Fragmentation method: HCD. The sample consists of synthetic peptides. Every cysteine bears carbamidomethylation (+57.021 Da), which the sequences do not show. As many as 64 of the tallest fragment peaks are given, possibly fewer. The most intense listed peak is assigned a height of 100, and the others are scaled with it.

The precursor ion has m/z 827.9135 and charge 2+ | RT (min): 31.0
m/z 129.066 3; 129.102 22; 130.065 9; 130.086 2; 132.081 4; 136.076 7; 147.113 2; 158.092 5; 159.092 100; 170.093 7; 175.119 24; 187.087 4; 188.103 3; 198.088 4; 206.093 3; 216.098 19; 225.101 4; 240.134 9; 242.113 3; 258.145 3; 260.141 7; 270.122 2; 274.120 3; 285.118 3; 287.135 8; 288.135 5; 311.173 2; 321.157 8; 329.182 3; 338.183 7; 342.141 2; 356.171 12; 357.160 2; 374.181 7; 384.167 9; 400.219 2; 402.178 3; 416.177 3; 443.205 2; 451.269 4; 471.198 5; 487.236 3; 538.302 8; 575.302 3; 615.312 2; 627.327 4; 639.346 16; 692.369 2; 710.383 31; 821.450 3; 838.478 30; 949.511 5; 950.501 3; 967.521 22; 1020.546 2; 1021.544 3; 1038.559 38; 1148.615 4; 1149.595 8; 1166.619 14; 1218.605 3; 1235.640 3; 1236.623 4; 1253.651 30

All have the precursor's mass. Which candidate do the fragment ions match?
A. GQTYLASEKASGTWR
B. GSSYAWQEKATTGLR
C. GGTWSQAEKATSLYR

Candidate C, GGTWSQAEKATSLYR. Match counts for b and y ions: 2 for A, 1 for B and 14 for C.

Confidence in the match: 0.99
Annotation: 175.12 -> y1 | 338.18 -> y2 | 451.27 -> y3 | 538.30 -> y4 | 639.35 -> y5 | 710.38 -> y6 | 838.48 -> y7 | 967.52 -> y8 | 1038.56 -> y9 | 1166.62 -> y10 | 1253.65 -> y11 | 627.33 -> y11++ | 216.10 -> b3 | 402.18 -> b4 | 158.09 -> y1-NH3 | 321.16 -> y2-NH3 | 692.37 -> y6-H2O | 821.45 -> y7-NH3 | 949.51 -> y8-H2O | 950.50 -> y8-NH3 | 1020.55 -> y9-H2O | 1148.62 -> y10-H2O | 1149.60 -> y10-NH3 | 575.30 -> y10-NH3++ | 1235.64 -> y11-H2O | 1236.62 -> y11-NH3 | 198.09 -> b3-H2O | 384.17 -> b4-H2O | 471.20 -> b5-H2O | 188.10 -> a3 | 374.18 -> a4 | 240.13 -> internal EK-H2O | 258.15 -> internal EK | 260.14 -> internal TW-CO | 270.12 -> internal TW-H2O | 274.12 -> internal WS | 287.14 -> internal SQA | 288.14 -> internal TW | 311.17 -> internal AEK-H2O | 329.18 -> internal AEK | 400.22 -> internal AEKA | 416.18 -> internal SQAE | 136.08 -> imm Y | 159.09 -> imm W | 1021.54 -> y9-H2O isotope